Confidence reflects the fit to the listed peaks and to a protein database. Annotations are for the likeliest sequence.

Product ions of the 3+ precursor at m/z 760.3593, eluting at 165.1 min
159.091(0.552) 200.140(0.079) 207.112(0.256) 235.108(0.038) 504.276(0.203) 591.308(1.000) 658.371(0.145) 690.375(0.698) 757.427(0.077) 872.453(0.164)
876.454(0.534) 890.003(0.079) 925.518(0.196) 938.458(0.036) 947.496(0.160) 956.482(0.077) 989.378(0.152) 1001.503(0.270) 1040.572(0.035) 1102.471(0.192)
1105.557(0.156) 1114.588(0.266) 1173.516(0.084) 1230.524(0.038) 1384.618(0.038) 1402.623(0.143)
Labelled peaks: 504.276 [y5], 591.308 [y6], 690.375 [y7], 876.454 [y8], 947.496 [y9], 1105.557 [y11], 235.108 [b2], 989.378 [b8], 1102.471 [b9], 1173.516 [b10], 1230.524 [b11], 1402.623 [b13], 1384.618 [b13-H2O], 207.112 [a2], 159.091 [imm(W)]
Suggested sequence: AYNWAHMDIAGTAWVSGGKDK with an M+1 precursor (very likely)
PTMs: none; Formula: C102H148N28O30S; Bond coverage: 10 of 20
Probable co-eluting peptide: EATEAAIRNPLLEDVNLQGAR (3+, m/z 760.74): 757.427 [y7], 872.453 [y8], 956.482 [b9], 1001.503 [y9], 1114.588 [y10]

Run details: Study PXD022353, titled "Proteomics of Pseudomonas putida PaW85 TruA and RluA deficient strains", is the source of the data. This sample is of Pseudomonas putida KT2440 origin. Sample conditions: strain: PaW85 (KT2440 isogenic); material: whole cells; genotype: rluA deletion; medium: M9 glucose + casamino acids; time: mid-log phase. The proteins underwent trypsin digestion. Analysis was carried out on LTQ Orbitrap XL.